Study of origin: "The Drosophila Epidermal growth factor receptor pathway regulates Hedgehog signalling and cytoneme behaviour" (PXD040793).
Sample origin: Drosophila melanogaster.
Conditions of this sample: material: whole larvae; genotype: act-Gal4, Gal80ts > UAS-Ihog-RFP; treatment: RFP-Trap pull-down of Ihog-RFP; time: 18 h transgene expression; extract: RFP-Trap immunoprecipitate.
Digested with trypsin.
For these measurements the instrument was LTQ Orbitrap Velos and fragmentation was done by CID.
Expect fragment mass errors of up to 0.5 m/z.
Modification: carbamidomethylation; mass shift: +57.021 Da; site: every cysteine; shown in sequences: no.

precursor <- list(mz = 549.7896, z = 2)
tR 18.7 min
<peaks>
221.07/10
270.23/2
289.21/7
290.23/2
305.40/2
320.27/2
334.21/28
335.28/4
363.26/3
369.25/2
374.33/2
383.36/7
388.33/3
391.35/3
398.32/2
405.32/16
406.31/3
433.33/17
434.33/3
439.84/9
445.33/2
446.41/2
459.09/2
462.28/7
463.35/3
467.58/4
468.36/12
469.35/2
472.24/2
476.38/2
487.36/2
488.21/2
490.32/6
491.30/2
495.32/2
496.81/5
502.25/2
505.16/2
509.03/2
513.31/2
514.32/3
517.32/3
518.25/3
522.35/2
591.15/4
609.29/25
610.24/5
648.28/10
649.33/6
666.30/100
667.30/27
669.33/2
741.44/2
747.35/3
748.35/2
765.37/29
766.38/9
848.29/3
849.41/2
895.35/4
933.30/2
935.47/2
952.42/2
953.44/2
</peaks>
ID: YGLVGPNGHGK (0.99)
Formula: C49H75N15O14; Error: +2.6 ppm; Bond coverage: 7 of 10; Organism: Drosophila melanogaster; Observed mass: 1097.565 Da; Order taken from the database: P6-N7, G8-H9, G10-K11
Fragment annotation:
<peaks>
221.07/10 <b2>
270.23/2 <?>
289.21/7 <?>
290.23/2 <?>
305.40/2 <?>
320.27/2 <?>
334.21/28 <b3>
335.28/4 <?>
363.26/3 <?>
369.25/2 <?>
374.33/2 <?>
383.36/7 <y8^2>
388.33/3 <?>
391.35/3 <?>
398.32/2 <y4>
405.32/16 <a4>
406.31/3 <?>
433.33/17 <b4>
434.33/3 <b4 isotope>
439.84/9 <y9^2>
445.33/2 <?>
446.41/2 <?>
459.09/2 <?>
462.28/7 <a5>
463.35/3 <?>
467.58/4 <?>
468.36/12 <y10^2>
469.35/2 <?>
472.24/2 <?>
476.38/2 <?>
487.36/2 <?>
488.21/2 <?>
490.32/6 <b5>
491.30/2 <b5 isotope>
495.32/2 <?>
496.81/5 <?>
502.25/2 <?>
505.16/2 <?>
509.03/2 <?>
513.31/2 <?>
514.32/3 <?>
517.32/3 <?>
518.25/3 <?>
522.35/2 <?>
591.15/4 <?>
609.29/25 <y6>
610.24/5 <y6 isotope>
648.28/10 <y7-H2O>
649.33/6 <?>
666.30/100 <y7>
667.30/27 <y7 isotope>
669.33/2 <?>
741.44/2 <?>
747.35/3 <y8-H2O>
748.35/2 <?>
765.37/29 <y8>
766.38/9 <y8 isotope>
848.29/3 <?>
849.41/2 <?>
895.35/4 <b9>
933.30/2 <?>
935.47/2 <?>
952.42/2 <?>
953.44/2 <?>
</peaks>